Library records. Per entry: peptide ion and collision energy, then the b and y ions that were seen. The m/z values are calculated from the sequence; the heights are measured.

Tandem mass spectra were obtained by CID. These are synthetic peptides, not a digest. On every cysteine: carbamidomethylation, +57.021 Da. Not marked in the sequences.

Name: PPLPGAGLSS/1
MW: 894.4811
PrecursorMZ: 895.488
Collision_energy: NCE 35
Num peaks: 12
308.197 40 b3
405.250 20 b4
434.225 20 y5
462.271 30 b5
491.246 30 y6
533.308 80 b6
588.299 999 y7
590.330 50 b7
701.383 210 y8
703.414 200 b8
790.446 140 b9
798.436 90 y9

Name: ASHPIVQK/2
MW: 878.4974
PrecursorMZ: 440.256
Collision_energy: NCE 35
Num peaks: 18
147.113 50 y1
159.076 20 b2
244.166 10 y4 2+
275.171 30 y2
292.692 20 y5 2+
296.135 250 b3
303.174 10 b6 2+
361.221 999 y6 2+
367.203 20 b7 2+
374.240 50 y3
393.188 10 b4
404.737 110 y7 2+
487.324 30 y4
506.272 30 b5
584.377 909 y5
605.341 70 b6
721.436 50 y6
733.399 120 b7

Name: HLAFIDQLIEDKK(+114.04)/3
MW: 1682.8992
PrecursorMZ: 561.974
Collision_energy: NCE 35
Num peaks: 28
251.150 10 b2
261.156 40 y1
291.674 20 b5 2+
317.164 20 y4 2+
349.187 50 b6 2+
373.706 210 y5 2+
389.251 50 y2
413.216 160 b7 2+
430.248 80 y6 2+
469.256 549 b4
494.277 40 y7 2+
504.278 250 y3
526.300 270 b9 2+
551.791 30 y8 2+
582.340 140 b5
590.822 110 b10 2+
608.333 10 y9 2+
633.320 799 y4
648.335 20 b11 2+
697.367 100 b6
712.383 30 b12 2+
717.385 220 y11 2+
746.404 579 y5
773.927 999 y12 2+
825.425 490 b7
859.488 80 y6
938.509 440 b8
1051.594 20 b9

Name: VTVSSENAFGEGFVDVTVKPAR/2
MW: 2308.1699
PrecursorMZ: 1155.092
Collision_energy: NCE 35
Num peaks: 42
343.209 200 y3
471.304 350 y4
570.372 120 y5
603.298 10 b6
671.420 539 y6
687.872 20 y13 2+
717.341 40 b7
761.407 20 y14 2+
770.488 989 y7
788.378 110 b8
796.925 10 y15 2+
853.947 90 y16 2+
885.515 500 y8
918.468 120 y17 2+
935.447 90 b9
961.984 150 y18 2+
983.991 30 b19 2+
984.584 290 y9
992.468 30 b10
1005.500 380 y19 2+
1032.518 20 b20 2+
1055.034 320 y20 2+
1068.036 10 b21 2+
1105.558 120 y21 2+
1121.511 100 b11
1131.652 170 y10
1178.532 20 b12
1188.674 849 y11
1317.716 180 y12
1325.601 60 b13
1374.738 999 y13
1424.669 70 b14
1521.806 699 y14
1539.696 200 b15
1592.843 250 y15
1638.765 80 b16
1706.886 190 y16
1739.812 20 b17
1835.929 30 y17
1838.881 60 b18
1922.961 50 y18
1966.976 50 b19

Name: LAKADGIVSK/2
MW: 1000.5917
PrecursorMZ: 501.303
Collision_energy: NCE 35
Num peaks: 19
147.113 20 y1
185.128 40 b2
234.145 120 y2
313.223 40 b3
333.213 70 y3
384.261 120 b4
384.734 30 b8 2+
409.243 999 y8 2+
428.250 180 b9 2+
444.761 400 y9 2+
446.297 20 y4
556.309 20 b6
618.346 190 y6
669.393 60 b7
689.383 549 y7
768.461 110 b8
817.478 160 y8
855.493 60 b9
888.515 20 y9

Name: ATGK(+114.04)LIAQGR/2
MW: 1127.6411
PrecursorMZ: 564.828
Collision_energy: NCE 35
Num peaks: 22
173.092 10 b2
175.119 40 y1
232.140 210 y2
329.206 10 y6 2+
360.199 340 y3
385.232 20 b7 2+
431.236 999 y4
449.261 40 b8 2+
450.275 200 y7 2+
472.251 350 b4
477.772 50 b9 2+
478.785 829 y8 2+
529.309 190 y9 2+
544.320 589 y5
585.336 280 b5
657.404 659 y6
698.420 639 b6
769.457 240 b7
897.515 210 b8
899.542 40 y7
954.537 40 b9
956.564 80 y8